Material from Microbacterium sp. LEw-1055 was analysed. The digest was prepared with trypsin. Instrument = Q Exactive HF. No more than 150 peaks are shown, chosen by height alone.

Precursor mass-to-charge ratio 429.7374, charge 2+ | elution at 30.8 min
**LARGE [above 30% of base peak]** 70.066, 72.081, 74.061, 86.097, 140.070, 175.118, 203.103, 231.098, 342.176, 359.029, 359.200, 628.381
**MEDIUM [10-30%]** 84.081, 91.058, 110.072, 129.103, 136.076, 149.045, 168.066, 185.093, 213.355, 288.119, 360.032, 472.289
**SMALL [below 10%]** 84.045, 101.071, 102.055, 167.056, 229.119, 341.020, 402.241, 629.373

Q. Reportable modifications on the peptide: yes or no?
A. No, none.

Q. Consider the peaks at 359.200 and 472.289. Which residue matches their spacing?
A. It works out to 113.089, which fits leucine or isoleucine (L/I) (residue mass 113.084).

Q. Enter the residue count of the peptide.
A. Number of residues: 8.

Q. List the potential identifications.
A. TEGVIPSR
Confidence: high

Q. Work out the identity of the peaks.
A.
| m/z | ion |
|---|---|
| 175.118 | y1+ |
| 359.200 | y3+ |
| 472.289 | y4+ |
| 628.381 | y6+ |
| 231.098 | b2+ |
| 288.119 | b3+ |
| 342.176 | y3-NH3+ |
| 74.061 | a1+ |
| 203.103 | a2+ |
| 185.093 | int PS |
| 70.066 | imm. P |
| 72.081 | imm. V |
| 84.045 | imm. E-H2O |
| 86.097 | imm. L/I |
| 102.055 | imm. E |

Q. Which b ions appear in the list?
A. b2 and b3.

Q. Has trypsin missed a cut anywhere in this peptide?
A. Zero missed sites.

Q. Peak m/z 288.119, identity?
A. mz=288.119; ion=b3+; description=the first 3 residues (TEG), charge 1+

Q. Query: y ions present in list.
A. y1, y3, y4 and y6.